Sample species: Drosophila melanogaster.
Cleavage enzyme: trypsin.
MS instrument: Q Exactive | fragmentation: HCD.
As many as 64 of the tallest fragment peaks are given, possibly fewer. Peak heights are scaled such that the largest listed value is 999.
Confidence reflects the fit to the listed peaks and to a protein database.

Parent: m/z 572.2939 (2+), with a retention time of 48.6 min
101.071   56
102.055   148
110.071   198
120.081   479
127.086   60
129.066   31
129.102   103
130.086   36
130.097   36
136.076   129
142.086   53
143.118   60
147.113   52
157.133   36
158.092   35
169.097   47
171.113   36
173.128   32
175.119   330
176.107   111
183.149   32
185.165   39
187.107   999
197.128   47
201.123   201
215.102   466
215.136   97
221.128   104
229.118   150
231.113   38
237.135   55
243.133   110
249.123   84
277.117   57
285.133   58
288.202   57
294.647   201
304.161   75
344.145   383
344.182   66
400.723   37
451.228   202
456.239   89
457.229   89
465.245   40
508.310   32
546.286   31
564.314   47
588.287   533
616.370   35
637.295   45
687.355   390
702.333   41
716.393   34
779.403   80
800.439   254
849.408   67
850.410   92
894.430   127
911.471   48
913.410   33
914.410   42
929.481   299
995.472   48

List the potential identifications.
DVELVHFER (prob. 99%)

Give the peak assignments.
imm. E 102.055, imm. H 110.071, imm. F 120.081, y1-NH3 158.092, y1 175.119, a2 187.107, internal VE-CO 201.123, b2 215.102, internal VE 229.118, internal VH 237.135, internal EL 243.133, internal FE-CO 249.123, internal FE 277.117, internal HF 285.133, y4²⁺ 294.647, y2 304.161, b3 344.145, y5²⁺ 344.182, y6²⁺ 400.723, y3 451.228, y7-H2O²⁺ 456.239, b4 457.229, y7²⁺ 465.245, y4 588.287, y5 687.355, y6 800.439, y7-H2O 911.471, y7 929.481

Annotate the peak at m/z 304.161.
Peak at m/z 304.161, assigned y2: the last 2 residues (ER), charge 1+.

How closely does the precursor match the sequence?
m/z (calc) = 572.2933; error = +1.1 ppm.